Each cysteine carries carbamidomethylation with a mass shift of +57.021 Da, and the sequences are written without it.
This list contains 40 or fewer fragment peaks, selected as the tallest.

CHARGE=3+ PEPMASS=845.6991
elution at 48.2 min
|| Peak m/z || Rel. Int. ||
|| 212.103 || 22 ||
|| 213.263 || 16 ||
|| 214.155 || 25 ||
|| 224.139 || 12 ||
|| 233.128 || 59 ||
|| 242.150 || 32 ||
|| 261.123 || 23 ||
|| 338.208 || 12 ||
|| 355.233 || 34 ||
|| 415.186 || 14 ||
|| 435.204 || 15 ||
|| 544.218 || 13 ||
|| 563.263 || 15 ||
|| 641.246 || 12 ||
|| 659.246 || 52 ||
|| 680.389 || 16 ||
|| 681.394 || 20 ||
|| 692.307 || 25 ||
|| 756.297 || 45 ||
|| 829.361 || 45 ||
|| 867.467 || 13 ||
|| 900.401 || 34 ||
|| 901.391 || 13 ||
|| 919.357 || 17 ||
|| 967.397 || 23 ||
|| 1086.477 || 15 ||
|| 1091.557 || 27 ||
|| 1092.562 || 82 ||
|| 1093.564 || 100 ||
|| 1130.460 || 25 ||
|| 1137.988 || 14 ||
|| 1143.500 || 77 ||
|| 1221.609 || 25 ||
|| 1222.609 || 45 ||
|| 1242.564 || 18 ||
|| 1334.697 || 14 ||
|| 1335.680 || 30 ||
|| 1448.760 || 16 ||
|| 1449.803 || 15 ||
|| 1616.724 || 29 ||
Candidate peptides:
- YPPGTCQDPNYVGWAHEQCQK (almost certain)
Modified residues: only the fixed ones
Formula: C110H155N31O35S2
Calculated mass: 2534.0743 Da
Error: +0.5 ppm
Cleavages seen: 11 of 20
Protein: Uncharacterized protein (DPMN_176532, A0A9D4E9N2)
Position in protein: 1188-1208
Neutral mass: 2534.075 Da
Labelled peaks: a2 (233.128); b2 (261.123); y6++ (415.186); y3 (435.204); internal-PGTCQ (544.218); y4 (563.263); internal-PGTCQD (659.246); y5 (692.307); y6 (829.361); y7 (900.401); b8 (919.357); y8 (1086.477); b10 (1130.460); y19++ (1137.988); y9 (1143.500); y10 (1242.564); y13 (1616.724)

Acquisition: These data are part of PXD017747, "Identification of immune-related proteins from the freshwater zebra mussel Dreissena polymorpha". Organism: Dreissena polymorpha. Digest: trypsin. Mass spectrometer used: Q Exactive HF.